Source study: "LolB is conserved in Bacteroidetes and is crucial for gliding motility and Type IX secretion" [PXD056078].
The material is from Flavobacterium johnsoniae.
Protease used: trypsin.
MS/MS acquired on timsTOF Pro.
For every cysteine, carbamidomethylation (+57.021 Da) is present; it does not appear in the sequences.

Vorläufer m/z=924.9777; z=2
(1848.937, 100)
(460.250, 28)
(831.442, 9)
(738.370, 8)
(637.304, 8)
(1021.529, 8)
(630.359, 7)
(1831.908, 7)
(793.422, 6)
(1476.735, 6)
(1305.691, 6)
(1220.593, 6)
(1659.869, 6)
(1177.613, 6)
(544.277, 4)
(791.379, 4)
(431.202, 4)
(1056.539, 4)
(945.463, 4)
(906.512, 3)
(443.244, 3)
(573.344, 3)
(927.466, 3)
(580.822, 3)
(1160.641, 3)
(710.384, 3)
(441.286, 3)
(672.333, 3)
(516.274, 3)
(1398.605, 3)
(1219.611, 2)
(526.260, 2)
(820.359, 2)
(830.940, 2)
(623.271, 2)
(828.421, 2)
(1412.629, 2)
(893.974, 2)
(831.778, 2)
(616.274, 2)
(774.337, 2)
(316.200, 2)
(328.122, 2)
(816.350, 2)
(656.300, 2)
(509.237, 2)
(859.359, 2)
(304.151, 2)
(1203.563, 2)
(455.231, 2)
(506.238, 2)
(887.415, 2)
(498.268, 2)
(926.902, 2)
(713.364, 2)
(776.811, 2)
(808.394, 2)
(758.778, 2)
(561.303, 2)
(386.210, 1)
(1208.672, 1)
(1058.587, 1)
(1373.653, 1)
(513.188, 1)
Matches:
1) STGQGLQGVDIYGLPSTR: 0.99
Molecular formula: C79H129N23O28 | Cleavages seen: 9 of 17 | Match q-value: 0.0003 | Measured neutral mass: 1847.941 Da | Termini: one end was not made by the enzyme | Order not fixed by the main ion series: S1-T2, G3-L6, G8-V9, P15-R18
Labelled peaks: 460.250: y4, 526.260: b6-H2O, 544.277: b6, 573.344: y5, 630.359: y6, 672.333: b7, 793.422: y7, 828.421: b9, 830.940: y16++, 906.512: y8, 1021.529: y9, 1056.539: b11, 1177.613: y11, 1219.611: b12, 1305.691: y12